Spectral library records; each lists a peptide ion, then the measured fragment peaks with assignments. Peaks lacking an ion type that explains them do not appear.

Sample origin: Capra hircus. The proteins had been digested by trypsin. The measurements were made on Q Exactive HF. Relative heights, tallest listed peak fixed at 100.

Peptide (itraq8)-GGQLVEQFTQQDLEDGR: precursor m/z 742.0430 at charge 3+
101.071 (int. 24.0) <immonium Q>
102.055 (int. 13.8) <immonium E>
158.093 (int. 9.6) <y1-NH3>
175.119 (int. 30.2) <y1>
232.141 (int. 68.0) <y2>
347.169 (int. 17.8) <y3>
362.231 (int. 9.6) <b1>
419.253 (int. 10.5) <b2>
476.214 (int. 10.0) <y4>
519.314 (int. 16.6) <a3>
547.310 (int. 100.0) <b3>
589.294 (int. 28.2) <y5>
632.398 (int. 21.9) <a4>
660.394 (int. 74.2) <b4>
704.320 (int. 18.5) <y6>
759.464 (int. 28.2) <b5>
815.357 (int. 8.8) <y7-NH3>
832.382 (int. 11.9) <y7>
888.503 (int. 18.0) <b6>
943.413 (int. 6.6) <y8-NH3>
1016.562 (int. 9.3) <b7>
1061.485 (int. 12.6) <y9>
1208.556 (int. 7.0) <y10>
How sure: 99%

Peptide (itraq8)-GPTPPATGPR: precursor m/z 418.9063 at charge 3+
112.087 (int. 13.0) <immonium R-NH3>
158.092 (int. 22.6) <y1-NH3>
175.119 (int. 100.0) <y1>
255.147 (int. 11.6) <y2-NH3>
362.230 (int. 80.3) <b1>
430.241 (int. 12.8) <y4>
501.281 (int. 15.0) <y5>
542.320 (int. 18.6) <b3-H2O>
560.332 (int. 11.0) <b3>
598.331 (int. 65.5) <y6>
695.381 (int. 18.2) <y7>
How sure: 99%

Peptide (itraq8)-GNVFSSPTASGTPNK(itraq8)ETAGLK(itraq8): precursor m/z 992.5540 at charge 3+
305.208 (int. 18.8) <tag ion>
362.230 (int. 34.7) <b1>
448.277 (int. 12.8) <a2>
451.314 (int. 53.9) <y1>
476.272 (int. 100.0) <b2>
547.347 (int. 41.9) <a3>
564.401 (int. 10.0) <y2>
575.341 (int. 84.2) <b3>
621.420 (int. 26.7) <y3>
692.454 (int. 18.0) <y4>
694.411 (int. 14.3) <a4>
722.409 (int. 48.9) <b4>
783.475 (int. 14.9) <y9++>
791.437 (int. 16.6) <b5-H2O>
793.504 (int. 20.8) <y5>
809.441 (int. 32.9) <b5>
878.465 (int. 32.3) <b6-H2O>
896.475 (int. 39.8) <b6>
1094.573 (int. 11.0) <b8>
How sure: 99%